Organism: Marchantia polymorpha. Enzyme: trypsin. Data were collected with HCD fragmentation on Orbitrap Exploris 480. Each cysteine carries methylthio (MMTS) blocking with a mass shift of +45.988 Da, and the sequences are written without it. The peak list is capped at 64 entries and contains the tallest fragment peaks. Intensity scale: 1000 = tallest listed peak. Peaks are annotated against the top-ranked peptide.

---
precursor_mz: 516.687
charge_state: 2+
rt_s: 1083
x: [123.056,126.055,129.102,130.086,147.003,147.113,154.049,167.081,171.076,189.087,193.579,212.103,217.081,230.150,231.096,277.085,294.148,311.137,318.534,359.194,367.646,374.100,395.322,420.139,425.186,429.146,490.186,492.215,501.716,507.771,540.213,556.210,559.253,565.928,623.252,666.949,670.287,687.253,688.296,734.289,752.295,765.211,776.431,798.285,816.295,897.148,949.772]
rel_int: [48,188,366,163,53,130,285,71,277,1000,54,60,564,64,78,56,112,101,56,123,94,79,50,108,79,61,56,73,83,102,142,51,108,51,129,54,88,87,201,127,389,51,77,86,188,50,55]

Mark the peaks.
| m/z | ion |
|---|---|
| 147.113 | y1+ |
| 294.148 | y2+ |
| 425.186 | y3+ |
| 540.213 | y4+ |
| 687.253 | y5+ |
| 816.295 | y6+ |
| 217.081 | b2+ |
| 129.102 | y1-H2O+ |
| 130.086 | y1-NH3+ |
| 230.150 | y2-CH4SO+ |
| 623.252 | y5-CH4SO+ |
| 752.295 | y6-CH4SO+ |
| 798.285 | y6-H2O+ |
| 189.087 | a2+ |

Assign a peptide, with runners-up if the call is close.
SEEM[Oxidation]DMM[Oxidation]K
Reliability: 85%
Next best: SEEMDM[Oxidation]M[Oxidation]K, probability 5%; SEEM[Oxidation]DM[Oxidation]MK, probability 5%
The fragments leave the site open.

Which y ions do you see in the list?
y1, y2, y3, y4, y5 and y6.

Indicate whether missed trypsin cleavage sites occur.
Count: 0.

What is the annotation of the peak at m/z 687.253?
m/z 687.253, ion y5+, the last 5 residues (MDMMK), charge 1+.